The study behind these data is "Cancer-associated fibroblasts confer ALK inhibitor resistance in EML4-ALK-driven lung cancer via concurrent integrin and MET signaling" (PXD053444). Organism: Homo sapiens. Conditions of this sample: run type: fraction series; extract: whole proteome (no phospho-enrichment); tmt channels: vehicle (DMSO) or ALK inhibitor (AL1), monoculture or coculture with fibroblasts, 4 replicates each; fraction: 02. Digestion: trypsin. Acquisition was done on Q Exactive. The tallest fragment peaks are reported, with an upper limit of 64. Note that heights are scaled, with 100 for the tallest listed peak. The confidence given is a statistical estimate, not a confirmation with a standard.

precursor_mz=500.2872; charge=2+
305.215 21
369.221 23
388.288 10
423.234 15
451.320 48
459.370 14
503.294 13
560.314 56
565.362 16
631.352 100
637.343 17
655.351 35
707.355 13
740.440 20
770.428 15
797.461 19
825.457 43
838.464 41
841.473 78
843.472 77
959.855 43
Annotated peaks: 503.294 y5, 560.314 y6 +G, 631.352 y7 +A, 369.221 b3 +[+42.0106]-GLR, 655.351 b7, 825.457 b9 +LG, 770.428 y8-NH3, 423.234 b4-NH3, 637.343 b7-H2O, 797.461 a9
Top hit: [+42.0106]-GLRAGGTLGR (0.99)
Modified residues: acetylation on the N-terminus
Mass error: -2.3 ppm
Matched intensity: 47%
Backbone bonds with an ion: 5 of 9
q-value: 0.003
Organism: Homo sapiens
Observed mass: 998.560 Da
Order not fixed by the main ion series: G1-R3, G6-T7, L8-G9